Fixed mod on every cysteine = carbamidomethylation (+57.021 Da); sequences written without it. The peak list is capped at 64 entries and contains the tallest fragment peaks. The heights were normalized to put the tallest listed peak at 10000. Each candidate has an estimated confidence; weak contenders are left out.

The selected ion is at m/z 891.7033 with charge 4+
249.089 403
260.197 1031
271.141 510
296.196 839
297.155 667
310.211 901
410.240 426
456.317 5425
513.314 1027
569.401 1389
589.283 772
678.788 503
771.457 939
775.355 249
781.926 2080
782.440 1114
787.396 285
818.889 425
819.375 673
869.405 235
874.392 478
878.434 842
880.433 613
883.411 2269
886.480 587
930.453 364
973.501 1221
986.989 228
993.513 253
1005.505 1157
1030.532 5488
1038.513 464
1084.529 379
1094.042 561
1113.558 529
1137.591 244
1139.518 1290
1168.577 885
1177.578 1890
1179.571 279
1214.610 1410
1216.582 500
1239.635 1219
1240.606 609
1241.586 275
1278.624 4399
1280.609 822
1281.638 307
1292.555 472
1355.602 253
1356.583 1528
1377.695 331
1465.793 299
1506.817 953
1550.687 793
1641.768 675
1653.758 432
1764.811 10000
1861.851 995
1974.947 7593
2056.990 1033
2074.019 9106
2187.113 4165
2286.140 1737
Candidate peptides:
  SKPSSGGVSPAEVHNSDQPLVLVTM(+15.99)GSDSDLPVLK [very strong, 99%]
Elemental formula: C152H251N41O55S
Theoretical neutral mass: 3562.7825 Da
Precursor mass error: +0.4 ppm
Explained intensity: 69%
Bond coverage: 17 of 34
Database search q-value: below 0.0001
Organism: Sordaria macrospora
Observed mass: 3562.784 Da
Fragment assignments: internal TM(+15.99) = 249.089 | y2 = 260.197 | internal PLV = 310.211 | y4 = 456.317 | y5 = 569.401 | y11++ = 589.283 | y7 = 771.457 | b9 = 787.396 | b17++ = 818.889 | b18-NH3++ = 874.392 | y8 = 886.480 | y9 = 973.501 | y10 = 1030.532 | b12 = 1084.529 | b22++ = 1094.042 | y21-H2O++ = 1113.558 | y11 = 1177.578 | y12 = 1278.624 | y13 = 1377.695 | b18 = 1764.811 | b19 = 1861.851 | b20 = 1974.947 | b21-NH3 = 2056.990 | b21 = 2074.019 | b22 = 2187.113 | b23 = 2286.140

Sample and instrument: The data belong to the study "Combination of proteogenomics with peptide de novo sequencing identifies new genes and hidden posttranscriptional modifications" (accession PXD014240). Source species: Sordaria macrospora. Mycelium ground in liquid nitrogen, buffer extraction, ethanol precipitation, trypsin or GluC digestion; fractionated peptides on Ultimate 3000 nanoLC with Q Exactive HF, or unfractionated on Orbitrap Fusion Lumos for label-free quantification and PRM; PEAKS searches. Experimental condition: strain: R19027 (wild type); genotype: wild type; genome: PRJNA391581; material: mycelium; time: 7 days; medium: BMM liquid medium; method: trypsin digestion, pH 8. Protein digestion was performed with trypsin.